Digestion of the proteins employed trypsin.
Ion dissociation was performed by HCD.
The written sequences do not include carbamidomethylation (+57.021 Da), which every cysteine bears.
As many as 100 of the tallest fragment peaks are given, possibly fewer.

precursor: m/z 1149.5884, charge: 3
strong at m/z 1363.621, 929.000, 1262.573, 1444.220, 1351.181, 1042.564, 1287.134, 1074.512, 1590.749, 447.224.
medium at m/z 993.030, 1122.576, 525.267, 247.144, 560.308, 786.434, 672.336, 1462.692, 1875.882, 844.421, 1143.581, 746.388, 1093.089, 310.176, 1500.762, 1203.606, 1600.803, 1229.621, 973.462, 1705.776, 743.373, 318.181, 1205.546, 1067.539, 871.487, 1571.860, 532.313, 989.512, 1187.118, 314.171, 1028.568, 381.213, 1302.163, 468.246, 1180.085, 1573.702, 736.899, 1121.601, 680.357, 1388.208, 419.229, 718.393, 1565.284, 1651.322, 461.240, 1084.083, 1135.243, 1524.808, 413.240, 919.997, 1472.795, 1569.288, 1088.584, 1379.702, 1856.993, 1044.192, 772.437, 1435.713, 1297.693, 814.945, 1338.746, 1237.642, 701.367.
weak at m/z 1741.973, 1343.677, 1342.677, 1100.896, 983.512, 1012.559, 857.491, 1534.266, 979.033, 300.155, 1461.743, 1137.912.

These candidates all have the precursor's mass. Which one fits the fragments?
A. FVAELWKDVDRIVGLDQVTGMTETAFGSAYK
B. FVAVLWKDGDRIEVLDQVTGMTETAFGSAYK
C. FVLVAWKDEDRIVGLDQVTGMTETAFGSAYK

A = FVAELWKDVDRIVGLDQVTGMTETAFGSAYK.

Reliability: 99%
Assignments:
b2: 247.144
internal VAE: 300.155
y2: 310.176
internal AEL: 314.171
b3: 318.181
y3: 381.213
internal VAEL: 413.240
a4: 419.229
b4: 447.224
y4: 468.246
y5: 525.267
a5: 532.313
b5: 560.308
y6: 672.336
b11^2: 680.357
a6: 718.393
b12^2: 736.899
y7: 743.373
b6: 746.388
b13^2: 786.434
b14^2: 814.945
y8: 844.421
b15^2: 871.487
b16-18^2: 919.997
b16^2: 929.000
y9: 973.462
b8: 989.512
b17^2: 993.030
b18^2: 1042.564
y29^3: 1067.539
y10: 1074.512
b19-18^2: 1084.083
b9: 1088.584
b19^2: 1093.089
b20^2: 1121.601
y21^2: 1122.576
precursor-18^3: 1143.581
y22^2: 1180.085
b21^2: 1187.118
b10: 1203.606
y11: 1205.546
y23^2: 1229.621
b22^2: 1237.642
y12: 1262.573
y24^2: 1287.134
b23^2: 1302.163
b11-17: 1342.677
b24-18^2: 1343.677
y25^2: 1351.181
y13: 1363.621
b25-17^2: 1379.702
b25^2: 1388.208
y26-17^2: 1435.713
y26^2: 1444.220
b26^2: 1461.743
y14: 1462.692
b12: 1472.795
y27^2: 1500.762
y28^2: 1565.284
b29^2: 1569.288
b13: 1571.860
y15: 1590.749
y29^2: 1600.803
y16: 1705.776
b15: 1741.973
b16: 1856.993
y18: 1875.882